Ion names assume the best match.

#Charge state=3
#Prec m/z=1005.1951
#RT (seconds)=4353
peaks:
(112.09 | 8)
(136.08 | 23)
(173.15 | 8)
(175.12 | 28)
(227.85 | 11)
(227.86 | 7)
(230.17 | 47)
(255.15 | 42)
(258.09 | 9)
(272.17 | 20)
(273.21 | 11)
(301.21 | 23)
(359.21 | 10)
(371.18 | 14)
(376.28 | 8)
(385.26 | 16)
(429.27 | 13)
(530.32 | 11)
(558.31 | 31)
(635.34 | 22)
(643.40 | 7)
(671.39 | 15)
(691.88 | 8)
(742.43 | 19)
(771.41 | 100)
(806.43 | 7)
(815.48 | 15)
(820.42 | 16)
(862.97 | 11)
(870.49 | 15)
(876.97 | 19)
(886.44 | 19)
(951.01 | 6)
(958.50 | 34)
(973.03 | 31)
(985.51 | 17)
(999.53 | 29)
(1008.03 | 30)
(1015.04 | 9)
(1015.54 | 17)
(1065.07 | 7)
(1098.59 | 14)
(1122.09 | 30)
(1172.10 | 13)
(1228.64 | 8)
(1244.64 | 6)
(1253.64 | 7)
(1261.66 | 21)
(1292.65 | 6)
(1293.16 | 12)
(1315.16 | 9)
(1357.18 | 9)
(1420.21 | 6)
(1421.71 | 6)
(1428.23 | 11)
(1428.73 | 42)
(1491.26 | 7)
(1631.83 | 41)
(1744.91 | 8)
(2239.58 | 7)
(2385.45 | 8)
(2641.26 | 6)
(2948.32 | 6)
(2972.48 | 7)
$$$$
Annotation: 175.12 -> y1; 272.17 -> y2; 385.26 -> y3; 771.41 -> y8; 886.44 -> y9; 985.51 -> y10; 1098.59 -> y11; 1261.66 -> y12; 1631.83 -> y15; 1744.91 -> y16; 951.01 -> y17^2; 1008.03 -> y18^2; 1172.10 -> y21^2; 1228.64 -> y22^2; 1293.16 -> y23^2; 1357.18 -> y24^2; 301.21 -> b1; 429.27 -> b2; 558.31 -> b3; 671.39 -> b4; 742.43 -> b5; 870.49 -> b6; 999.53 -> b7; 635.34 -> b9^2; 691.88 -> b10^2; 820.42 -> b12^2; 876.97 -> b13^2; 958.50 -> b14^2; 1015.04 -> b15^2; 1122.09 -> b17^2; 1315.16 -> b22^2; 255.15 -> y2-17; 1244.64 -> y12-17; 273.21 -> a1; 530.32 -> a3; 643.40 -> a4; 258.09 -> internal PC(cam); 371.18 -> internal LPC(cam); 112.09 -> imm. R-17; 136.08 -> imm. Y; 230.17 -> cleaved tag; 1015.54 -> b15^2 13C
Best candidate: (tmt)-AQEIAQENRLPC(cam)IYLVDSGGANLPR
Reliability: 99%
Calculated monoisotopic mass: 3012.5654 Da
Explained intensity: 78%
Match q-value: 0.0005
Protein match: Probable methylcrotonoyl-CoA carboxylase beta chain, mitochondrial (Mccc2, Q9V9A7)
Species: Drosophila melanogaster
Stretches of unproven order: P11-C12, S18-N22

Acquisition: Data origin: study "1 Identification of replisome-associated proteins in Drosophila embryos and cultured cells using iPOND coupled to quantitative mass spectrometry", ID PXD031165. Source organism: Drosophila melanogaster. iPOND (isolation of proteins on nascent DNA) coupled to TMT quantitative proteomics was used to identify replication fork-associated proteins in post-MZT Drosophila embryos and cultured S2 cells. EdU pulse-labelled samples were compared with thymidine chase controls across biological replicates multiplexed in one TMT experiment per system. Recorded for this sample: extract: iPOND streptavidin pull-down of EdU-labelled nascent chromatin; multiplexed conditions: EdU pulse and thymidine chase replicates. The proteins had been digested by trypsin. Peptides were fragmented with HCD.